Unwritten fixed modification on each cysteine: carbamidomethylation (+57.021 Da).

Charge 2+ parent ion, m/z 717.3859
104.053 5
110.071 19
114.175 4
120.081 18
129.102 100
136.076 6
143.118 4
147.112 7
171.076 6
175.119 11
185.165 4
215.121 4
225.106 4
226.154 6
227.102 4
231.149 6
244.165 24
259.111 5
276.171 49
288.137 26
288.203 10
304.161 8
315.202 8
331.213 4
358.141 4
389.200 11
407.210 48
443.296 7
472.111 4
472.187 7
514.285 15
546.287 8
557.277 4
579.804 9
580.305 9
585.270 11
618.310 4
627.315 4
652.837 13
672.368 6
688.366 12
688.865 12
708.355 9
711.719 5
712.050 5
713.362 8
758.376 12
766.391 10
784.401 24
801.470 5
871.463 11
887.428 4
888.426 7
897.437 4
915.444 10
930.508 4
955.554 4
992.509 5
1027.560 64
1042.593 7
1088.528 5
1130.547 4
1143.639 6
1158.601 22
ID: FKMPEMNIKAPK (prob. 99%)
From protein: Neuroblast differentiation-associated protein AHNAK (AHNAK, Q09666)
Taxon: Homo sapiens
Observed mass: 1432.757 Da
Residues whose order the peaks leave open: F1-K2, M6-I8
Ion assignments:
| m/z | ion |
|---|---|
| 104.053 | Imm-M |
| 120.081 | Imm-F |
| 129.102 | y1-H2O |
| 147.112 | y1 |
| 226.154 | y2-H2O |
| 244.165 | y2 |
| 276.171 | b2 |
| 315.202 | y3 |
| 358.141 | int(MPE) |
| 389.200 | b3-H2O |
| 407.210 | b3 |
| 443.296 | y4 |
| 472.187 | int(PEMN) |
| 514.285 | y9²⁺ |
| 579.804 | y10²⁺ |
| 580.305 | y10²⁺ M+1 |
| 585.270 | int(PEMNI) |
| 713.362 | int(PEMNIK) |
| 801.470 | y7 |
| 930.508 | y8 |
| 1027.560 | y9 |
| 1158.601 | y10 |

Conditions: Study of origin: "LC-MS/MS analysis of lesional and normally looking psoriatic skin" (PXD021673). The sample was obtained from Homo sapiens. The sample: material: healthy skin; clinical group: healthy volunteer. Protease for the digest: trypsin. Peptides were fragmented with HCD and the spectra were recorded on Q Exactive.